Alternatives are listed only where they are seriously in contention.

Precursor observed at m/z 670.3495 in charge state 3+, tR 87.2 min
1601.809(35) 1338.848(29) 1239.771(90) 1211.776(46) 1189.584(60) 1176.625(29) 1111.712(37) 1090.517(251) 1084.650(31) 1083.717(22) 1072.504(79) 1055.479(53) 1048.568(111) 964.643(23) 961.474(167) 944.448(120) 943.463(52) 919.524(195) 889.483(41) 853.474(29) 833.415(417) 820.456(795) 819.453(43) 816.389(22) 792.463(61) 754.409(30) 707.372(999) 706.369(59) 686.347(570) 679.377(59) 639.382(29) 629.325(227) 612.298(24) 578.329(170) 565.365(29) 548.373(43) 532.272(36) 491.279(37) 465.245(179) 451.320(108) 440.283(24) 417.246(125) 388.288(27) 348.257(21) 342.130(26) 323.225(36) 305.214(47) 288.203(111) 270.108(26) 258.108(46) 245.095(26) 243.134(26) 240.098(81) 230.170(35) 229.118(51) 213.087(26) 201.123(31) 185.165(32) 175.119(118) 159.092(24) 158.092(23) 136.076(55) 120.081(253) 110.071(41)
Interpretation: [+304.2071]-C[+57.0215]LELVEQFGPDELR (high)
Molecular formula: C82[13C]7H142N20[15N]2O28S | Cleavages seen: 13 of 13 | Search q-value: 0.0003 | Species: Rattus norvegicus | Precursor neutral mass: 2008.027 Da | Order not fixed by the main ion series: none
Annotation:
707.372 → b3
820.456 → b4
686.347 → y6
833.415 → y7
120.081 → immonium F
1090.517 → y9
629.325 → y5
919.524 → b5
465.245 → b1
578.329 → b2
961.474 → y8
417.246 → y3
944.448 → y8-NH3
175.119 → y1
1048.568 → b6
288.203 → y2
240.098 → int EQ-H2O
1072.504 → y9-H2O
792.463 → a4
1189.584 → y10
679.377 → a3
943.463 → y8-H2O
229.118 → int VE
305.214 → tag ion
258.108 → int EQ
532.272 → y4
201.123 → int VE-CO
1176.625 → b7
243.134 → int LE
270.108 → int GPD
342.130 → int PDE
213.087 → int PD
612.298 → y5-NH3
158.092 → y1-NH3
816.389 → y7-NH3

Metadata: The sample material stems from Rattus norvegicus. Experimental condition: material: hippocampus; time: young adult (8 weeks old at start); tmt mix: ethanol gavage and water gavage rats; fraction: 18. Digestion: trypsin. Recorded on Q Exactive HF.